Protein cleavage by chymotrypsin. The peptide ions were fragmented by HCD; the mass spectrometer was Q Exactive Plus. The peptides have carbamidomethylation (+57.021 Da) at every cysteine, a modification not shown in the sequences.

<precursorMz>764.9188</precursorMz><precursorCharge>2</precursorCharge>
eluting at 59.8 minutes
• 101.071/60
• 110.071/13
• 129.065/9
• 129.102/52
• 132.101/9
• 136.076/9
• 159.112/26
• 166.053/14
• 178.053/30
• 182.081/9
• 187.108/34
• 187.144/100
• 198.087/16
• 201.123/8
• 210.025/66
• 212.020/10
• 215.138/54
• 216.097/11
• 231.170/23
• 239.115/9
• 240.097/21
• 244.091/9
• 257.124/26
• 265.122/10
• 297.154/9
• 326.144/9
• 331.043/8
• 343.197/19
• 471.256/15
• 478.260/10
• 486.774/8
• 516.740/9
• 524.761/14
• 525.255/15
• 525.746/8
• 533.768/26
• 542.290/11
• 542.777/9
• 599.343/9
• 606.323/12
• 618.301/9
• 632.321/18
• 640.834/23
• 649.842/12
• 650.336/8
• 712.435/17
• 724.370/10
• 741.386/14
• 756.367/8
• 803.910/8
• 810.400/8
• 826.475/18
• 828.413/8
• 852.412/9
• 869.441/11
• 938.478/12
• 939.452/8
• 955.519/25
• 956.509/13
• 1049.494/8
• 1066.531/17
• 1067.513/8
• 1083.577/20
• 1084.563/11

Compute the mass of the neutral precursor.
Take the m/z, subtract 1.00728, multiply what remains by 2, and you get 1527.823 Da.

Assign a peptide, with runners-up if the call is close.
TLQQKLNEQQSVL (99%)

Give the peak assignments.
a2 (187.144) | Imm-Q (101.071) | b2 (215.138) | b8 (955.519) | b11-H2O 2+ (640.834) | y2 (231.170) | b9 (1083.577) | b3 (343.197) | b7 (826.475) | b6 (712.435) | b4 (471.256) | b10 2+ (606.323) | b11 2+ (649.842) | b9 2+ (542.290) | b8 2+ (478.260) | y1 (132.101) | b5 (599.343)

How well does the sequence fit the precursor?
Error -1.7 ppm vs. calculated m/z 764.9201.

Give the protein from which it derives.
Structural maintenance of chromosomes protein 1A (SMC1A, Q14683), residues 1005 to 1017.